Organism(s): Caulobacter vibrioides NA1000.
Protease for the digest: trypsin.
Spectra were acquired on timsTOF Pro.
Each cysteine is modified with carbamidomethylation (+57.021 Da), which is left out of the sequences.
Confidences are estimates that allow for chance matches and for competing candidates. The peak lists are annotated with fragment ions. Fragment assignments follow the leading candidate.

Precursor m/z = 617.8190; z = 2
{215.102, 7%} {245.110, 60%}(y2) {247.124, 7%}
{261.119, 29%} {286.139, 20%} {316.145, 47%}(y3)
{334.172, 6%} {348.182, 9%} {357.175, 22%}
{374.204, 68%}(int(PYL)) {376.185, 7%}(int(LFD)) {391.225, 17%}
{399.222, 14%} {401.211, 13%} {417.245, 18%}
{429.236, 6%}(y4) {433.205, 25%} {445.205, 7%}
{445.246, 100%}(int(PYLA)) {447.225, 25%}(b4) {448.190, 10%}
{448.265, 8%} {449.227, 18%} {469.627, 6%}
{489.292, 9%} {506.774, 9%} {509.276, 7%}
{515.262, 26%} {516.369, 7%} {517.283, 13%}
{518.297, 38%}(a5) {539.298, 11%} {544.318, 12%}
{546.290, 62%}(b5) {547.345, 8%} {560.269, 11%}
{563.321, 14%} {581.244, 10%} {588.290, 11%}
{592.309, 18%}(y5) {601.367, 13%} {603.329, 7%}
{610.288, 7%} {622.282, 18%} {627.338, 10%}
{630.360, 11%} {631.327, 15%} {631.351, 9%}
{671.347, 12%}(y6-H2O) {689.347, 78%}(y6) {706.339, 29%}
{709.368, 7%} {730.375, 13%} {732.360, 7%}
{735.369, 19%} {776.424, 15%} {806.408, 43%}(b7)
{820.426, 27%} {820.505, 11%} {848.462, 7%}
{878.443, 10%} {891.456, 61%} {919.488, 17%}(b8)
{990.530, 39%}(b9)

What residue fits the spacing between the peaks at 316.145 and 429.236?
A difference of 113.091 is observed; it matches leucine or isoleucine (L/I), residue mass 113.084.

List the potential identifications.
ALFDVPYLAPE
Chance of being right: 99%
Also possible: none

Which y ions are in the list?
y2, y3, y4, y5 and y6.